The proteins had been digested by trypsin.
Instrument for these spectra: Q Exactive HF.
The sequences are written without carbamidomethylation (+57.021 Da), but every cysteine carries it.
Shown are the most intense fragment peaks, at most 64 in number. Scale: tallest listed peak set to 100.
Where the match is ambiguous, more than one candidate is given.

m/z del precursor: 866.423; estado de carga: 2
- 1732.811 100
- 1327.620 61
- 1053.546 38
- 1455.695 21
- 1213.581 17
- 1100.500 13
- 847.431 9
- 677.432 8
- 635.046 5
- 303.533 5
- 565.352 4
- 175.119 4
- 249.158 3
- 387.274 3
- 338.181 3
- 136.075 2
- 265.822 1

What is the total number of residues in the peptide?
Residue count: 14.

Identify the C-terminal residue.
Arginine (R).

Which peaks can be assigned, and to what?
175.119 [y1], 338.181 [y2], 677.432 [y5], 1053.546 [y9], 1213.581 [y10], 1327.620 [y11], 1455.695 [y12], 249.158 [a2], 136.075 [imm Y]

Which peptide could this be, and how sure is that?
YLQNCSSSDLLLYR, 99%

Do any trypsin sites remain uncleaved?
No, none.